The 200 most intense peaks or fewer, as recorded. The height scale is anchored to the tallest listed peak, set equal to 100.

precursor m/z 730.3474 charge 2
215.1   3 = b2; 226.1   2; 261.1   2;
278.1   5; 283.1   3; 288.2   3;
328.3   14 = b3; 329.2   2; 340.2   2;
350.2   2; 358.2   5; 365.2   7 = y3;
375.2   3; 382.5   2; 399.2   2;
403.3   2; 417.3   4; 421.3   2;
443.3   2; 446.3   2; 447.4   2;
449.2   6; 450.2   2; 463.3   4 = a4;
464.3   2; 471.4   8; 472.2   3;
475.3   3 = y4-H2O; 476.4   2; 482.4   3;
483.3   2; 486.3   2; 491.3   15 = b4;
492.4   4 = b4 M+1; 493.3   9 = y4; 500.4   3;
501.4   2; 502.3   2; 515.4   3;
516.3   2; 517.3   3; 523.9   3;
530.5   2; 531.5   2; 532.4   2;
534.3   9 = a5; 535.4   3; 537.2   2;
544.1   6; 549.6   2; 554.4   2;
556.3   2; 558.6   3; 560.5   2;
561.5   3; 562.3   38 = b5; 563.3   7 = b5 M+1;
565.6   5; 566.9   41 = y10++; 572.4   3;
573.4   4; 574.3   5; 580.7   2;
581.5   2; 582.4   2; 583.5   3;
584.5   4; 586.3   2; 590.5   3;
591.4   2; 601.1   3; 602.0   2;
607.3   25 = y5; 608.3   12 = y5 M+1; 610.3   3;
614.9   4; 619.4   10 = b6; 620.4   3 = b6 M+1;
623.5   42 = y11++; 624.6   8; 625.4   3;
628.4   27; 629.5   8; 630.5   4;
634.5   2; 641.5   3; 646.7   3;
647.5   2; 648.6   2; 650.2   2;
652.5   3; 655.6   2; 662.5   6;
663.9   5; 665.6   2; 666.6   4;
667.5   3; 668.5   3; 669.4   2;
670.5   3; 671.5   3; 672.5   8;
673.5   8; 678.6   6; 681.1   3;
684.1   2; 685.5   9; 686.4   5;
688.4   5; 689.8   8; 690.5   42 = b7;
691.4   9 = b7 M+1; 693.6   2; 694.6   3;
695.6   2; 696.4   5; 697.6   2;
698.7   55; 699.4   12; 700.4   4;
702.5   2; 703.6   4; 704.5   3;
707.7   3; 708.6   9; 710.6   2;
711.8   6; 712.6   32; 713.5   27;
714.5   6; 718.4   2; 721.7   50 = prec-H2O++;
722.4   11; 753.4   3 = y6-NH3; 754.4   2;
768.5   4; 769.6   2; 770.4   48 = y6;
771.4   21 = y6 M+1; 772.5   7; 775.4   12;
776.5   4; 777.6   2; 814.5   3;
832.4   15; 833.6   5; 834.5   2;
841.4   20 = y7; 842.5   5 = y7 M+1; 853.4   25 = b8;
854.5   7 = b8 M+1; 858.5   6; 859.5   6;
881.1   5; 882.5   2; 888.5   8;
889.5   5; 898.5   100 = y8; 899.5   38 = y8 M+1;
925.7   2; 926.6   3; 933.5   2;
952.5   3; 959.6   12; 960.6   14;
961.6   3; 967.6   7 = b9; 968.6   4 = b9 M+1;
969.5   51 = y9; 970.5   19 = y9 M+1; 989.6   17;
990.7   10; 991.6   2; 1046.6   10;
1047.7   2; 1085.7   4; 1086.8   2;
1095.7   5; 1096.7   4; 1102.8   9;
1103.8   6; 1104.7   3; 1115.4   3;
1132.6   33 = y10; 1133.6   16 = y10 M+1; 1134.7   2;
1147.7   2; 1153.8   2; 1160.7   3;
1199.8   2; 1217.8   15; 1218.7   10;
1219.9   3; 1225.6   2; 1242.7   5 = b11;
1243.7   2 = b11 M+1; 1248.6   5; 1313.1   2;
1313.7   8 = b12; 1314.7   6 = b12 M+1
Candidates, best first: {"DVIYAGAYNQM[+15.9949]AK": 0.99}
PTMs: oxidation on M11
Elemental formula: C64H98N16O21S
Monoisotopic mass: 1458.6813 Da
Precursor mass error: -0.7 ppm
Share of listed intensity explained: 50%
Cleavages seen: 11 of 12
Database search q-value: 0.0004
Neutral mass: 1458.680 Da

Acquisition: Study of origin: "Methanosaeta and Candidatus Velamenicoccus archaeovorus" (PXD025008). Sample details: run type: fraction series; organism: Methanosaeta and Candidatus Velamenicoccus archaeovorus (enrichment culture); material: cells; medium: methanogenic medium with limonene as carbon source; fraction: gel slice 10. Peptides were produced with trypsin as the protease. Which instrument and fragmentation? LTQ Orbitrap Velos and CID. Fragment m/z values are accurate only to about 0.5.